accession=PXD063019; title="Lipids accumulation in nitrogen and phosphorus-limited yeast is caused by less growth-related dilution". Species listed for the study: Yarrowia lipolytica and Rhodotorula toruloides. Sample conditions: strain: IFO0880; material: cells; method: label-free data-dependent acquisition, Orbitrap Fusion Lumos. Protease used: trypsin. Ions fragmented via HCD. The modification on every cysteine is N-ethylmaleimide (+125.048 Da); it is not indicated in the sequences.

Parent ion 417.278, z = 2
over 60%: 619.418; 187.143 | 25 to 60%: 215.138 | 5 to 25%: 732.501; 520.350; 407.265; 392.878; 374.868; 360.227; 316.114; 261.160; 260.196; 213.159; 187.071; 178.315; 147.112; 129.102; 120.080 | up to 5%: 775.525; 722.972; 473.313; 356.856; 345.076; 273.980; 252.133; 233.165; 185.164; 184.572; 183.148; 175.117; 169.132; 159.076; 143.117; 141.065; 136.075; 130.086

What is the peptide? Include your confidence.
TLVLFLK - 99%

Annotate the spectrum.
187.143	a2
619.418	y5
215.138	b2
520.350	y4
360.227	int VLF
407.265	y3
260.196	y2
213.159	int LV
732.501	y6
147.112	y1
120.080	imm(F)
261.160	int LF
129.102	y1-H2O
185.164	int LV-CO
473.313	int LVLF
233.165	int LF-CO
130.086	y1-NH3

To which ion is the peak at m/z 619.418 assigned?
The signal at m/z 619.418 corresponds to y5, namely the last 5 residues (VLFLK), charge 1+.

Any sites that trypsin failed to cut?
There are none.

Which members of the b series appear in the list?
b2.

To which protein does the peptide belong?
polynucleotide adenylyltransferase (Rt10032_c15g5464, A0A511KM80, Rhodotorula toruloides), residues 177 to 183; number of other genes with the same peptide: 2.